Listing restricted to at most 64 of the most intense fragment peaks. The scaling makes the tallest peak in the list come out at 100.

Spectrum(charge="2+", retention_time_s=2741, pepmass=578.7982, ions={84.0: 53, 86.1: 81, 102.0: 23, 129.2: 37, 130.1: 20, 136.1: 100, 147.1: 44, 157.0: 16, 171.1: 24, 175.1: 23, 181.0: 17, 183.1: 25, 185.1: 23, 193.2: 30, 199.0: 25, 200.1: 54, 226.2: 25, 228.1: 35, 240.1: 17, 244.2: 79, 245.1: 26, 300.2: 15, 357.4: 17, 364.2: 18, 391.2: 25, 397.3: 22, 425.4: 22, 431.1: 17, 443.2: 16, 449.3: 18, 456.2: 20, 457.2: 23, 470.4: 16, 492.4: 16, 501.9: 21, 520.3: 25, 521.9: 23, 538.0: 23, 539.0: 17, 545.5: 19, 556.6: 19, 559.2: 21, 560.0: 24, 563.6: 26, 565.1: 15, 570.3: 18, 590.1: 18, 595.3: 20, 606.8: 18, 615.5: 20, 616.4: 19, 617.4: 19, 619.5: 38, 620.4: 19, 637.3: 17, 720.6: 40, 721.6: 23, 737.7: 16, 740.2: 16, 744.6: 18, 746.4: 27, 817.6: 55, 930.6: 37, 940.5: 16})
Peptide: ESGYTYVLPK (confident, 99%)
Molecular formula: C54H81N11O17
Calculated monoisotopic mass: 1155.5812 Da
Error: +0.6 ppm
Share of listed intensity explained: 36%
Protein's organism: Toxoplasma gondii
Order not shown by the fragments: E1-S2, G3-Y4
Peak labels: 136.1: immonium Y | 86.1: immonium L/I | 244.2: y2 | 147.1: y1 | 720.6: y6 | 619.5: y5 | 129.2: y1-H2O | 520.3: b5-H2O | 226.2: y2-H2O | 199.0: b2-H2O | 721.6: y6 isotope | 102.0: a1 | 456.2: y4 | 620.4: y5 isotope | 357.4: y3 | 940.5: y8

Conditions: The sample was taken from Toxoplasma gondii. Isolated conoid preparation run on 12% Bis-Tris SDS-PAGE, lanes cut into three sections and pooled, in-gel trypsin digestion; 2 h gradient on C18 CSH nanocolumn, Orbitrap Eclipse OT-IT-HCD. Protease: trypsin. Note that the instrument was Orbitrap Eclipse. Expect fragment mass errors of up to 0.5 m/z.